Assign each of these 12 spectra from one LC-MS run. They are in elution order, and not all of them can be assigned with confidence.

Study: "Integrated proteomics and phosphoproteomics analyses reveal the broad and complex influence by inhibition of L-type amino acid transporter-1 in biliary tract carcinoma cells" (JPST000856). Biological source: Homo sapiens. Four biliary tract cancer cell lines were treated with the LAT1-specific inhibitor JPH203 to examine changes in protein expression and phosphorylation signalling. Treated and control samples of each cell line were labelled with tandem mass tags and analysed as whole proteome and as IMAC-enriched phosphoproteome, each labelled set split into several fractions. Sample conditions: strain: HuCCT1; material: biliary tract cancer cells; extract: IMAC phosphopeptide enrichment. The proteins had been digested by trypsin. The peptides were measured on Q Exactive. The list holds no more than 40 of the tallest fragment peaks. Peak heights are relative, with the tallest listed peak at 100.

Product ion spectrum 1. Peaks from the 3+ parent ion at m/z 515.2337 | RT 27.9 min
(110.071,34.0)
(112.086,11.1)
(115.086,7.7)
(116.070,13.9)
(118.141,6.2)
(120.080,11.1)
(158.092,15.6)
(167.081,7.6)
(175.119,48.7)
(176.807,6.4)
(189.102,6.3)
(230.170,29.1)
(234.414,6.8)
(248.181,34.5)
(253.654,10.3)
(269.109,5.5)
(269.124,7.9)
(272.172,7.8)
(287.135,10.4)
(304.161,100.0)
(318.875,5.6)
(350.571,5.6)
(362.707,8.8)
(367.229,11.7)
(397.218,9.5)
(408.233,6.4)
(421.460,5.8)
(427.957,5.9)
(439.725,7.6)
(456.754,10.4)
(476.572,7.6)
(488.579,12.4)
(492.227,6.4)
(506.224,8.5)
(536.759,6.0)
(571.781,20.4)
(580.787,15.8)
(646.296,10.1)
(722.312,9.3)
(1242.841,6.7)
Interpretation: (+229.16)-HRSNS(+79.97)FSDER (0.95)
Backbone bonds with an ion: 5 of 9 | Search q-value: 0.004 | Source protein: Neuroblast differentiation-associated protein AHNAK (AHNAK, Q09666) | Order taken from the database: R2-N4, S5-F6, S7-D8
Fragment ions:
ion	m/z
immonium H	110.071
immonium R-NH3	112.086
immonium F	120.080
y1-NH3	158.092
y1	175.119
intact tag	230.170
b2-NH3++	253.654
y2-NH3	287.135
y2	304.161
b4++	362.707
b1	367.229
b5-H3PO4++	397.218
y4	506.224
b8-H3PO4++	571.781
y6-H3PO4	722.312

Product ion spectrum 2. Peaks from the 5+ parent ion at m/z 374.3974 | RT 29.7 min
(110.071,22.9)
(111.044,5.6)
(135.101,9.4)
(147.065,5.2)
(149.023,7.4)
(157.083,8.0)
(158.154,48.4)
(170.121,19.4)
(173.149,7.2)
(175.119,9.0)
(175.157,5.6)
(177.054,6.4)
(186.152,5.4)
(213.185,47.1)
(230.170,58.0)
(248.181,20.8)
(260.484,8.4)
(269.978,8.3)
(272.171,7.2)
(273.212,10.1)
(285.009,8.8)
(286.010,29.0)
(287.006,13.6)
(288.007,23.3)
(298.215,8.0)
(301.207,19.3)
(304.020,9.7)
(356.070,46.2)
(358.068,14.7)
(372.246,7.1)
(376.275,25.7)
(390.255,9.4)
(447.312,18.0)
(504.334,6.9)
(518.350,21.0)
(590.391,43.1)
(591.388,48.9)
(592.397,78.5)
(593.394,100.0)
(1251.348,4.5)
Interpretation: unidentified

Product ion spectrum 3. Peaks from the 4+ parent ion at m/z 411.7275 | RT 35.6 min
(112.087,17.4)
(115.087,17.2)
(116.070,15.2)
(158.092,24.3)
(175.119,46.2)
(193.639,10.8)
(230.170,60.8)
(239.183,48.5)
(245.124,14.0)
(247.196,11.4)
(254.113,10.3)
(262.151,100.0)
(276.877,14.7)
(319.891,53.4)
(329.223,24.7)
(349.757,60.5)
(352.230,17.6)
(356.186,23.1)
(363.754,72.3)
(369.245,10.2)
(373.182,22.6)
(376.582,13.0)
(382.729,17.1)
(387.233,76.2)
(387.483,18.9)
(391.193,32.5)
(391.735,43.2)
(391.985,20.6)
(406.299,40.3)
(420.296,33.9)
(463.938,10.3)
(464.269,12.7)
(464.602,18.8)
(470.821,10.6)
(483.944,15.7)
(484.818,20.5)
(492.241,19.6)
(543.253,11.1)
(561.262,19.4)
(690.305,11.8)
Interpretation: (+229.16)-RK(+229.16)LES(+79.97)TESR (0.95)
Backbone bonds with an ion: 6 of 8 | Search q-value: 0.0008 | Source protein: Prelamin-A/C (LMNA, P02545) | Order taken from the database: K2-E4
Fragment ions:
ion	m/z
immonium R-NH3	112.087
y1-NH3	158.092
y1	175.119
b1++	193.639
intact tag	230.170
y2-NH3	245.124
y2	262.151
b4+++	329.223
b2-NH3++	363.754
y3-H2O	373.182
precursor-H3PO4++++	387.233
precursor-H3PO4++++ 13C	387.483
y3	391.193
b3-NH3++	420.296
b4-NH3++	484.818
y4	492.241
y5-H3PO4	561.262
y6-H3PO4	690.305

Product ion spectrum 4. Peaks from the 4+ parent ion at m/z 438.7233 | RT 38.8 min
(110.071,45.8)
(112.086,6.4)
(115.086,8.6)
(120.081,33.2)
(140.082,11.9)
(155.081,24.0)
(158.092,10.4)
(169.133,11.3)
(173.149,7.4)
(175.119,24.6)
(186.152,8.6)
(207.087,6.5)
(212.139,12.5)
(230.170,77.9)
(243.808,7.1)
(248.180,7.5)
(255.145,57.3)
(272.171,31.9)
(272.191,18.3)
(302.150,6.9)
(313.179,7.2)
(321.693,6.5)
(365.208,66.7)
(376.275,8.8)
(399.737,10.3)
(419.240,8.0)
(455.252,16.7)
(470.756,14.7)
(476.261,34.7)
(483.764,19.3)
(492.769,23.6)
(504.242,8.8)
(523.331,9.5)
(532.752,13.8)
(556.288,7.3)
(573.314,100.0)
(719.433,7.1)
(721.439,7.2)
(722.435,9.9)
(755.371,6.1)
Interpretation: (+229.16)-HRHS(+79.97)PTGPPGFPR (0.99)
Backbone bonds with an ion: 6 of 12 | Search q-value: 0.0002 | Source protein: RNA-binding protein 10 (RBM10, P98175) | Order taken from the database: H1-R2, H3-P8
Fragment ions:
ion	m/z
immonium H	110.071
immonium R-NH3	112.086
immonium F	120.081
int GP	155.081
y1-NH3	158.092
y1	175.119
intact tag	230.170
y2-NH3	255.145
y2	272.171
int PGF	302.150
b3-H2O++	321.693
b4-H3PO4++	365.208
y3	419.240
y4	476.261
b7-H3PO4++	492.769
b6-H2O++	504.242
b2	523.331
b7-H2O++	532.752
y5-NH3	556.288
y5	573.314

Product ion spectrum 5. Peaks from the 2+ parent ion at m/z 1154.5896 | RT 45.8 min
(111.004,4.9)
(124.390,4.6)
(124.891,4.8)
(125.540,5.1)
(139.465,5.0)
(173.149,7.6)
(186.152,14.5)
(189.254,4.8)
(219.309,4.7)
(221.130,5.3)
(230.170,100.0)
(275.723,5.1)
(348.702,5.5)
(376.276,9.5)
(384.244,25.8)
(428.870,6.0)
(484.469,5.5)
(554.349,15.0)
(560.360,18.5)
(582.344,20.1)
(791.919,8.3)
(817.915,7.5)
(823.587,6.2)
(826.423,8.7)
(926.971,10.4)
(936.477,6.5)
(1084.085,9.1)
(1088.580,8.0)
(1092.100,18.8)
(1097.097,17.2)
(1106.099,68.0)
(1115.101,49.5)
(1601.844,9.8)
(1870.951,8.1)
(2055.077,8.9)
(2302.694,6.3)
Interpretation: (+229.16)-PGPTPSGTNVGSSGRS(+79.97)PSK(+229.16) (0.35) / (+229.16)-PGPTPS(+79.97)GTNVGSSGRSPSK(+229.16) (0.10) / (+229.16)-PGPTPSGTNVGS(+79.97)SGRSPSK(+229.16) (0.05) / (+229.16)-PGPTPSGTNVGSS(+79.97)GRSPSK(+229.16) (0.05) / anything else (0.45)
Fragment ions, taking the likeliest candidate:
ion	m/z
intact tag	230.170
y1	376.276
b2	384.244
a4	554.349
y3	560.360
b4	582.344

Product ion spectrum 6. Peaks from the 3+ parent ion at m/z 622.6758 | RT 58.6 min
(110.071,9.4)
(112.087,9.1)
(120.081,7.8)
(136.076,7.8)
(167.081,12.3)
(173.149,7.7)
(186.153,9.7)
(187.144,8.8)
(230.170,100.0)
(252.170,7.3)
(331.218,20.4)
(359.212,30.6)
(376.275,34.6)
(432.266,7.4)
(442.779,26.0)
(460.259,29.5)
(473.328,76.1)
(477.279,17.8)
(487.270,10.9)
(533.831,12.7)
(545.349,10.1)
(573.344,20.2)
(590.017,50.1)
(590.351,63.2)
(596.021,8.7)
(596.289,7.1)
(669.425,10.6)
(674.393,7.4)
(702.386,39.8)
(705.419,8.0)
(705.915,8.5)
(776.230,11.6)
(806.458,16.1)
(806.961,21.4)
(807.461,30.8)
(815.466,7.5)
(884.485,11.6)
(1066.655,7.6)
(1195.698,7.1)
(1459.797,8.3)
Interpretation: (+229.16)-ETIELS(+79.97)PTGRPK(+229.16) (0.99)
Backbone bonds with an ion: 8 of 11 | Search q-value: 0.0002 | Source protein: Lymphoid-specific helicase (HELLS, Q9NRZ9) | Order taken from the database: P7-R10
Fragment ions:
ion	m/z
immonium R-NH3	112.087
intact tag	230.170
a1	331.218
b1	359.212
y1	376.275
a2	432.266
y6++	442.779
b2	460.259
y2	473.328
y8-H3PO4++	533.831
a3	545.349
b3	573.344
precursor-H3PO4+++	590.017
precursor-H3PO4+++ 13C	590.351
y4-NH3	669.425
a4	674.393
b4	702.386
y11-H3PO4++	705.419
y11-H3PO4++ 13C	705.915
b5	815.466
b6-H3PO4	884.485
y8-H3PO4	1066.655
y9-H3PO4	1195.698

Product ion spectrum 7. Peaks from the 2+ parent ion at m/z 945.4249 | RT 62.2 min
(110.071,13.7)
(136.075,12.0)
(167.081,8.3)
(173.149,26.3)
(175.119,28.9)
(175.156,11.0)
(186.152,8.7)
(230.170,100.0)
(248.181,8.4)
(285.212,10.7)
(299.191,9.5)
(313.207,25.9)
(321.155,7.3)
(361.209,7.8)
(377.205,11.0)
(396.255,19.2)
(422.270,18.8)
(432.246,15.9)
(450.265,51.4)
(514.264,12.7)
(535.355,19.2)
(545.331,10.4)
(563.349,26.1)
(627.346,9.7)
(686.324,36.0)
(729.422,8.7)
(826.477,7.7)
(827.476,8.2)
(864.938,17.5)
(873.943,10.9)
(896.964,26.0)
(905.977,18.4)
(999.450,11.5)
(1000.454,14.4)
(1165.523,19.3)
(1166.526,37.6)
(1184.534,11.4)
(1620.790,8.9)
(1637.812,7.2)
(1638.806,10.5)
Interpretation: (+229.16)-M(+15.99)HLPS(+79.97)PTDSNFYR (0.98)
Backbone bonds with an ion: 6 of 12 | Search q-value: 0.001 | Source protein: Epidermal growth factor receptor (EGFR, P00533) | Order taken from the database: P4-S5, P6-D8, S9-Y12
Fragment ions:
ion	m/z
immonium H	110.071
immonium Y	136.075
y1	175.119
intact tag	230.170
y2-NH3	321.155
b1	377.205
b2-CH4SO	450.265
b2	514.264
b3-CH4SO	563.349
b3	627.346
y5	686.324
y8	999.450
y8 13C	1000.454
y10-H3PO4	1165.523

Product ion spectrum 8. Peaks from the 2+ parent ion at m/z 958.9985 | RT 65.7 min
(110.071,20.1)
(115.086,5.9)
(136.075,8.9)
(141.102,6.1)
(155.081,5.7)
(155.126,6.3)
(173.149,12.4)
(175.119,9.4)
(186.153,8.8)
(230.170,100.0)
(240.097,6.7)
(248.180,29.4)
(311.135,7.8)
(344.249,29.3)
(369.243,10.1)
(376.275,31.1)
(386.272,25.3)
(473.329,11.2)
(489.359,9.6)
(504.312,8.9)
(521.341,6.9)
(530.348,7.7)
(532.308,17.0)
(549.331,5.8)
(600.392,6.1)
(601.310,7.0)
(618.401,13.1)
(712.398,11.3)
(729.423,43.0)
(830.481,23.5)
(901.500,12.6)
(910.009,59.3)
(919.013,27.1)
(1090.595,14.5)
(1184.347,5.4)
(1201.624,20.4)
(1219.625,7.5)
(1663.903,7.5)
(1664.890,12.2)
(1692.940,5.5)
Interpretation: (+229.16)-RYPT(+79.97)PYPDELK(+229.16) (0.99)
Backbone bonds with an ion: 7 of 10 | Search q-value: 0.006 | Source protein: Erbin (ERBIN, Q96RT1) | Order taken from the database: P3-T4, P5-Y6, P7-D8
Fragment ions:
ion	m/z
immonium Y	136.075
intact tag	230.170
y1	376.275
b1	386.272
y2	489.359
a2	521.341
b2-NH3	532.308
b2	549.331
y3-H2O	600.392
b8-H3PO4++	601.310
y3	618.401
b4-H3PO4	729.423
y5	830.481
precursor-H3PO4++	910.009
y7	1090.595
b8-H3PO4	1201.624

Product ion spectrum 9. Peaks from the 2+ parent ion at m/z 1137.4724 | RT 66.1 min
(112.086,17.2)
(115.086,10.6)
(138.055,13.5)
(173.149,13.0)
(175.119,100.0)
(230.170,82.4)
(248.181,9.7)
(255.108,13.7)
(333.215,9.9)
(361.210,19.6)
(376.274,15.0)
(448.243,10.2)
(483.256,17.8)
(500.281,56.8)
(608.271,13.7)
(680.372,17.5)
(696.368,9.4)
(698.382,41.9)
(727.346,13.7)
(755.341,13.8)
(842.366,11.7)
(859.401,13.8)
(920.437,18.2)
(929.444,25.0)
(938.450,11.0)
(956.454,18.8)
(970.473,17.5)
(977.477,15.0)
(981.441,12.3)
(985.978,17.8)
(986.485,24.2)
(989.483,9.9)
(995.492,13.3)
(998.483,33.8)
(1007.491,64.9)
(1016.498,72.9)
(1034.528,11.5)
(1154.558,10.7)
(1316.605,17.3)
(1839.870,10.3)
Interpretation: (+229.16)-MSC(+57.02)FSRPS(+79.97)M(+15.99)S(+79.97)PTPLDR (0.90) / (+229.16)-MSC(+57.02)FSRPSM(+15.99)S(+79.97)PT(+79.97)PLDR (0.10)
Backbone bonds with an ion: 8 of 15 | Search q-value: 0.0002 | Source protein: Serine/arginine repetitive matrix protein 2 (SRRM2, Q9UQ35) | Order taken from the database: R6-S10, P11-T12, P13-D15
Fragment ions, taking the likeliest candidate:
ion	m/z
immonium R-NH3	112.086
y1	175.119
intact tag	230.170
a1	333.215
b1	361.210
b2	448.243
y4-NH3	483.256
y4	500.281
b3	608.271
y6-H2O	680.372
y6	698.382
a4	727.346
b4	755.341
b5	842.366
b6-NH3	981.441

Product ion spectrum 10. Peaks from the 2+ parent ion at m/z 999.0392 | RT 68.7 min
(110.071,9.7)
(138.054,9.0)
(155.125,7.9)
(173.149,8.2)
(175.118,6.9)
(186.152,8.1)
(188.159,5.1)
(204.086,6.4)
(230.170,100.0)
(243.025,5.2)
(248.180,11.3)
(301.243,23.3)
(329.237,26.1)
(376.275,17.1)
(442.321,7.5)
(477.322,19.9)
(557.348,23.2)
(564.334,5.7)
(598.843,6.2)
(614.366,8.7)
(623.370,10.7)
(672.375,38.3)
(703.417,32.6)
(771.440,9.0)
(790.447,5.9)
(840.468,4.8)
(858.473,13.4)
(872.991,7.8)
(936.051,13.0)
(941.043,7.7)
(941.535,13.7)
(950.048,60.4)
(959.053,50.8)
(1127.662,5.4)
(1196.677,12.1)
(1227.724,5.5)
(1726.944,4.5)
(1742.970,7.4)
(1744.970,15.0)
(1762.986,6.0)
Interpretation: (+229.16)-VLDDVSIRS(+79.97)PETK(+229.16) (0.99)
Backbone bonds with an ion: 10 of 12 | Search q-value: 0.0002 | Source protein: Nucleosome-remodeling factor subunit BPTF (BPTF, Q12830) | Order taken from the database: I7-R8, P10-E11
Fragment ions:
ion	m/z
intact tag	230.170
a1	301.243
b1	329.237
y1	376.275
b2	442.321
y2	477.322
b3	557.348
b8++	564.334
b9-H3PO4++	598.843
y9-H3PO4++	614.366
b4	672.375
y4	703.417
b5	771.440
b6-H2O	840.468
b6	858.473
precursor-H3PO4++	950.048
b8	1127.662
b9-H3PO4	1196.677
y9-H3PO4	1227.724

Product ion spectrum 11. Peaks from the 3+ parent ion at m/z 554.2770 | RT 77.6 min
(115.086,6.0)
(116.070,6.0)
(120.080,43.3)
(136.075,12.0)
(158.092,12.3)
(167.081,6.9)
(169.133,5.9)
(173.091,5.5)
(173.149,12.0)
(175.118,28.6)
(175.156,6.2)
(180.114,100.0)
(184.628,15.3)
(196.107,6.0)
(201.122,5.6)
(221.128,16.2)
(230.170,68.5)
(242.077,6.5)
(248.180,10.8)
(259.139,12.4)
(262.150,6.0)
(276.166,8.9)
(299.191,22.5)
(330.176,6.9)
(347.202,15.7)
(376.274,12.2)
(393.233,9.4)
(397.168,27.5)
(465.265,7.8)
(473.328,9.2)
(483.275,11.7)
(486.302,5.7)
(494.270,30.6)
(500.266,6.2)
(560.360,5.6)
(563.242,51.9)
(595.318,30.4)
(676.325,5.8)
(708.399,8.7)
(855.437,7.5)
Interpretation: (+229.16)-S(+79.97)PSLGSDLTFATR (0.99)
Backbone bonds with an ion: 7 of 12 | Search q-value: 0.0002 | Source protein: Beta-2-syntrophin (SNTB2, Q13425) | Order taken from the database: P2-D7
Fragment ions:
ion	m/z
immonium F	120.080
y1-NH3	158.092
int AT	173.091
y1	175.118
int SL	201.122
intact tag	230.170
y2-NH3	259.139
y2	276.166
y3-NH3	330.176
y3	347.202
b1	397.168
b3-H3PO4	483.275
y4	494.270
b3-H2O	563.242
y5	595.318
b4-H2O	676.325
y6	708.399
b7-H3PO4	855.437

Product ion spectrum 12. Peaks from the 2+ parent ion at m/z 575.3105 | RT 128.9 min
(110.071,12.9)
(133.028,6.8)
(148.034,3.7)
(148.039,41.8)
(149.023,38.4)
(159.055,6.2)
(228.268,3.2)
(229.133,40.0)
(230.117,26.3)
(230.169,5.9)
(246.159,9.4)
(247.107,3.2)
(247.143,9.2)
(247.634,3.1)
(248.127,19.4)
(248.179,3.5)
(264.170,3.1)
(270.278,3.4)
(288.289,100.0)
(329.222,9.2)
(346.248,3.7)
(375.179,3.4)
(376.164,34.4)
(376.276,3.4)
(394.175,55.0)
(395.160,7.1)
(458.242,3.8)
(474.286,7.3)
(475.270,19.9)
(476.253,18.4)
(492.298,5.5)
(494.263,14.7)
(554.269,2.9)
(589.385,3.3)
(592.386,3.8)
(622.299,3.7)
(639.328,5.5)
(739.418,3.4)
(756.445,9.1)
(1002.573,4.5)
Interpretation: unidentified